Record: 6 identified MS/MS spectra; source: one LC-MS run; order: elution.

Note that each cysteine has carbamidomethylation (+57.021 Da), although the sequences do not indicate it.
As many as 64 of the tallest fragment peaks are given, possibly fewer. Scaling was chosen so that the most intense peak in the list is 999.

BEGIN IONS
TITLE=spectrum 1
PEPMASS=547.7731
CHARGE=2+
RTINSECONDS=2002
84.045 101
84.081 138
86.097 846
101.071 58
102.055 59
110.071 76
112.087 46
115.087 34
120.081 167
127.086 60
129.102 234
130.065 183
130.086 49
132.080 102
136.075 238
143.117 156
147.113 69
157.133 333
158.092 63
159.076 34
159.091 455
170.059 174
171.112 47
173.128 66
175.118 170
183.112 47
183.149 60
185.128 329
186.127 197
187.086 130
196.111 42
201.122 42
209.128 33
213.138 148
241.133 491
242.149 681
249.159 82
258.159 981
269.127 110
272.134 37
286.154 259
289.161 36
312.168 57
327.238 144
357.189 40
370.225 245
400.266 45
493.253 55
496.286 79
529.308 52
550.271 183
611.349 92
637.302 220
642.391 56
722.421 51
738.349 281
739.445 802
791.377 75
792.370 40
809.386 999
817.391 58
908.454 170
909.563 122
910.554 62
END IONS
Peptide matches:
1. WVATSGGFGGR: 0.99
Modifications: none; Molecular formula: C49H71N15O14; Error: +1.1 ppm
What each peak is: imm R-NH3 at 112.087; imm F at 120.081; y1-NH3 at 158.092; imm W at 159.091; y1 at 175.118; a2 at 258.159; y3-NH3 at 272.134; b2 at 286.154; y3 at 289.161; b3 at 357.189; y5 at 493.253; y6 at 550.271; y7 at 637.302; y8 at 738.349; y9-H2O at 791.377; y9 at 809.386; y10 at 908.454
Probably co-isolated: ALGLPLERPK (2+), giving y1 at 147.113; b2 at 185.128; b3 at 242.149; y3 at 400.266; y4 at 529.308; y5 at 642.391; y6 at 739.445

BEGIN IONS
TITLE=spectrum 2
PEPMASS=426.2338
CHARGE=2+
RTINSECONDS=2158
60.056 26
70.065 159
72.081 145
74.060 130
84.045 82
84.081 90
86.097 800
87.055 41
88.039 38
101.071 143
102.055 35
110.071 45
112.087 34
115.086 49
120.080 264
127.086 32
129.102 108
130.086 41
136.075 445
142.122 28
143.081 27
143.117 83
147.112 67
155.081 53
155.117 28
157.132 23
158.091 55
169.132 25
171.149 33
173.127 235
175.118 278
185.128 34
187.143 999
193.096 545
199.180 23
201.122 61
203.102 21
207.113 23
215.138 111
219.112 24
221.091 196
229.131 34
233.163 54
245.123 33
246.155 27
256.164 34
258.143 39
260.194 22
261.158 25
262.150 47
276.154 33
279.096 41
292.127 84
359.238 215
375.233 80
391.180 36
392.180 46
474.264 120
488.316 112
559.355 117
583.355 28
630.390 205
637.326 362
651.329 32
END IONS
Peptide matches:
1. TLYDLAR: 0.99
Modifications: none; Molecular formula: C38H62N10O12; Error: -2.1 ppm
What each peak is: a1 at 74.060; imm L/I at 86.097; imm D at 88.039; imm R-NH3 at 112.087; imm Y at 136.075; internal-LA-CO at 157.132; y1-NH3 at 158.091; y1 at 175.118; internal-LA at 185.128; a2 at 187.143; b2 at 215.138; y2-NH3 at 229.131; y2 at 246.155; internal-YD at 279.096; y3 at 359.238; internal-LYD at 392.180; y4 at 474.264; y5 at 637.326

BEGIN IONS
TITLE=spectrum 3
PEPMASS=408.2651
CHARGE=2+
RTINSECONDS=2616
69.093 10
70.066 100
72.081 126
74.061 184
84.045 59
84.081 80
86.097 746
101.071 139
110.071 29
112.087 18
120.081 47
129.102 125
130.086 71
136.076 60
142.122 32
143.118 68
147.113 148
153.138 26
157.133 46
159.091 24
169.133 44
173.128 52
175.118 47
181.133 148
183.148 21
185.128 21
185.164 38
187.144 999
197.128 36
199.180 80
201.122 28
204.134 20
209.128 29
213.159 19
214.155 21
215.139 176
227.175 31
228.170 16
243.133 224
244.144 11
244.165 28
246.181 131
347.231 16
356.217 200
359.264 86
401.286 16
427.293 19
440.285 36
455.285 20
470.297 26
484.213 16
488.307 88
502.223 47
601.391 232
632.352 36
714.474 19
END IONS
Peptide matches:
1. TLIELVK: 0.99
Modifications: none; Molecular formula: C38H70N8O11; Error: -0.9 ppm
What each peak is: imm V at 72.081; a1 at 74.061; imm E-H2O at 84.045; imm K-NH3 at 84.081; imm L/I at 86.097; y1-H2O at 129.102; y1-NH3 at 130.086; y1 at 147.113; internal-LV-CO at 185.164; a2 at 187.144; b2-H2O at 197.128; internal-LI-CO at 199.180; internal-LV at 213.159; b2 at 215.139; internal-LI at 227.175; y2-H2O at 228.170; internal-IE at 243.133; y2 at 246.181; internal-LIE at 356.217; y3 at 359.264; internal-IELV at 455.285; y4-H2O at 470.297; y4 at 488.307; y5 at 601.391; y6 at 714.474

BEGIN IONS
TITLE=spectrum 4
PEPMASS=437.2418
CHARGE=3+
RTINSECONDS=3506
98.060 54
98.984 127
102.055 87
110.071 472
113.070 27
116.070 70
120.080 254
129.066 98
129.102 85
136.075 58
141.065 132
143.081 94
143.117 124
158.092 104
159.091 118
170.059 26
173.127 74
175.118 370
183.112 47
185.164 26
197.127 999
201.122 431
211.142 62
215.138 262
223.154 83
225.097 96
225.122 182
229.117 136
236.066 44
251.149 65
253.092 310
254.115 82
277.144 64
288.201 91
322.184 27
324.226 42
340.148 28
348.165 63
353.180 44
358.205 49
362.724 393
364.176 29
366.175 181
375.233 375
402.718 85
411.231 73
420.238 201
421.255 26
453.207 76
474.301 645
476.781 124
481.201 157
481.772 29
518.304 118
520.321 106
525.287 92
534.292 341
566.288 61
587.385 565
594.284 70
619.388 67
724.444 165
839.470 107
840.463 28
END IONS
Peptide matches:
1. ELDLDHLVSLR: 0.99
Modifications: none; Molecular formula: C57H96N16O19; Error: -0.1 ppm
What each peak is: a1 at 102.055; imm H at 110.071; y1-NH3 at 158.092; internal-SL-CO at 173.127; y1 at 175.118; internal-SL-H2O at 183.112; internal-SL at 201.122; a2 at 215.138; internal-HL-CO at 223.154; internal-DH-CO at 225.097; b2-H2O at 225.122; internal-LD at 229.117; internal-HL at 251.149; internal-DH at 253.092; y2 at 288.201; b3-H2O at 340.148; y3-NH3 at 358.205; y6^2 at 362.724; internal-LDH at 366.175; y3 at 375.233; y7-H2O^2 at 411.231; y7^2 at 420.238; y4 at 474.301; y8^2 at 476.781; internal-DLDH at 481.201; y9-H2O^2 at 525.287; y9^2 at 534.292; y5 at 587.385; y6 at 724.444; y7 at 839.470

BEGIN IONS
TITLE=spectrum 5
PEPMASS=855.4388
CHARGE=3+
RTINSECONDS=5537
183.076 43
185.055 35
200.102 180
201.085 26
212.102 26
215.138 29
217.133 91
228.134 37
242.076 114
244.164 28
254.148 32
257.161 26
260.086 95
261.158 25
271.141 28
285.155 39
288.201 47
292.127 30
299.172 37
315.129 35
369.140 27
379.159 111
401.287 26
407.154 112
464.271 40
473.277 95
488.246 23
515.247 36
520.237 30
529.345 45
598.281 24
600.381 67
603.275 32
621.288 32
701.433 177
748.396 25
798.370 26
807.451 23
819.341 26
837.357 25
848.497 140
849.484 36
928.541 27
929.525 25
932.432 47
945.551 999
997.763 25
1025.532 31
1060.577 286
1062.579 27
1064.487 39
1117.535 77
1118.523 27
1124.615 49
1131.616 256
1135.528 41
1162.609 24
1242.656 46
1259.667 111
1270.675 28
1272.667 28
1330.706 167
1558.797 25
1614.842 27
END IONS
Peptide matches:
1. DSGFLTDTLGGAVAQADPFTAQLLR: 0.99
Modifications: none; Molecular formula: C113H178N30O38; Error: +1.1 ppm
What each peak is: b2-H2O at 185.055; internal-AQ at 200.102; internal-LT at 215.138; internal-LGG at 228.134; b3-H2O at 242.076; b3 at 260.086; internal-FL at 261.158; internal-AQA at 271.141; internal-GGAV at 285.155; y2 at 288.201; internal-SGF at 292.127; internal-VAQ at 299.172; internal-QAD at 315.129; a4 at 379.159; y3 at 401.287; b4 at 407.154; y8-H2O^2 at 464.271; y8^2 at 473.277; b5 at 520.237; y4 at 529.345; y5 at 600.381; b6-H2O at 603.275; b6 at 621.288; y6 at 701.433; b8-H2O at 819.341; b8 at 837.357; y7 at 848.497; b9-H2O at 932.432; y8 at 945.551; y9 at 1060.577; b11 at 1064.487; y10 at 1131.616; b12 at 1135.528; y11-NH3 at 1242.656; y11 at 1259.667; y12 at 1330.706; y16 at 1614.842

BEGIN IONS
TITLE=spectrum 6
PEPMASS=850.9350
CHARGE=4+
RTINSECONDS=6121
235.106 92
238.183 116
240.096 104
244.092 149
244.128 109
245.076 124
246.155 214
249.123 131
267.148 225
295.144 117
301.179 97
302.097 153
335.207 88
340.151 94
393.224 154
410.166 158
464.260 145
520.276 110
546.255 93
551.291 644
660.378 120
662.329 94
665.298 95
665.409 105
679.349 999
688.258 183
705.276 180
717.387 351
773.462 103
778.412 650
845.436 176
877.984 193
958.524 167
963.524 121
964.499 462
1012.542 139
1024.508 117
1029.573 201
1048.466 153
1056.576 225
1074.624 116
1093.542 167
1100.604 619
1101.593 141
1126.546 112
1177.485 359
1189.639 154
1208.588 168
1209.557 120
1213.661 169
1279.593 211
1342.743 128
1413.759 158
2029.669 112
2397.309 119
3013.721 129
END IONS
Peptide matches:
1. DADFDKQLDEIGEGILDLAEIAALQGEEVKR: 0.90
Modifications: none; Molecular formula: C147H238N38O54; Error: +1.9 ppm
What each peak is: internal-GEG at 244.092; b3 at 302.097; y5 at 660.378; b12-H2O^2 at 665.298; y6 at 717.387; y7 at 845.436; y16^2 at 877.984; y8 at 958.524; y9-NH3 at 1012.542; y9 at 1029.573; b9 at 1048.466; y10 at 1100.604; b10 at 1177.485; y12 at 1342.743; y13 at 1413.759

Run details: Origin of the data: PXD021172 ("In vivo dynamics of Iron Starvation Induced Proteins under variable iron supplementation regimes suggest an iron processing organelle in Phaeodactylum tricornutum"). This sample is of Phaeodactylum tricornutum origin. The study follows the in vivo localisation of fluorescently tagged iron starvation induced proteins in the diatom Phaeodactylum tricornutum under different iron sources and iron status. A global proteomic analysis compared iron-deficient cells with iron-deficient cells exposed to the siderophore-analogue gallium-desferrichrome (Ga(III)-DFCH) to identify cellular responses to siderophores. Sample details: material: cells. Protein digestion was performed with trypsin. The experiment used Q Exactive Plus as its mass spectrometer.